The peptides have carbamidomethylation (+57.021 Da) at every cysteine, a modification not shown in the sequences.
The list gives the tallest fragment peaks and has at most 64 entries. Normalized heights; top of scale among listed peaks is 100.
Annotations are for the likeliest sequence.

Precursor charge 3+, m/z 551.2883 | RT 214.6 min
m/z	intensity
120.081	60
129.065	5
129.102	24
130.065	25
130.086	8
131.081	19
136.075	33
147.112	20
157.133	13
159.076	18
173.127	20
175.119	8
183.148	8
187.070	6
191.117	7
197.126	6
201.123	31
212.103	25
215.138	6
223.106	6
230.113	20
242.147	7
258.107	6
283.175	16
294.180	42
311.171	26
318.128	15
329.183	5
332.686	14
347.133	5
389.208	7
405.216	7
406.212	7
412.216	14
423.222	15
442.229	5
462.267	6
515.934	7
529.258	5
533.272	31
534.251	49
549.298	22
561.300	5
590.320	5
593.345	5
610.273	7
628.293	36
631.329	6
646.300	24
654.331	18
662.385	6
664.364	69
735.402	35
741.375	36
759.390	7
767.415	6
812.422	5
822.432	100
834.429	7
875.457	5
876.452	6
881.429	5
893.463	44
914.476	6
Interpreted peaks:
147.11: y1 +K
294.18: y2 +F
423.22: y3 +E
664.36: y5 +IQ
332.69: y5++
735.40: y6 +A
822.43: y7 +S
893.46: y8 +A
129.07: b2 +AG
230.11: b3 +T
329.18: b4 +V
646.30: b7 +TTD
759.39: b8 +L
129.10: y1-H2O
130.09: y1-NH3
405.22: y3-H2O
533.27: y4-H2O
534.25: y4-NH3
875.46: y8-H2O
876.45: y8-NH3
212.10: b3-H2O
311.17: b4-H2O
412.22: b5-H2O
628.29: b7-H2O
741.38: b8-H2O
131.08: internal GT-CO
159.08: internal GT
173.13: internal TV-CO
201.12: internal TV
242.15: internal IQ
258.11: internal QE
318.13: internal TTD
442.23: internal AIQE
120.08: imm(F)
Best match: AGTVTTDLASAIQEFK
Confidence: firm
Formula: C72H118N18O26; Mass error: -2.1 ppm; Cleavages seen: 11 of 15; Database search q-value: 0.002; Observed mass: 1650.843 Da

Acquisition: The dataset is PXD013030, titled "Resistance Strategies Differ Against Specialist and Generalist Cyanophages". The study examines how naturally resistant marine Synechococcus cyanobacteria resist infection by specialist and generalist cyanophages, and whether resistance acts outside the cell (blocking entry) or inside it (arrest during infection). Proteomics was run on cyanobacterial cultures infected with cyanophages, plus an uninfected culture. Sample details: organism: Synechococcus; treatment: cyanophage infection. The digestion used trypsin. Note that the data were acquired on Q Exactive with HCD fragmentation.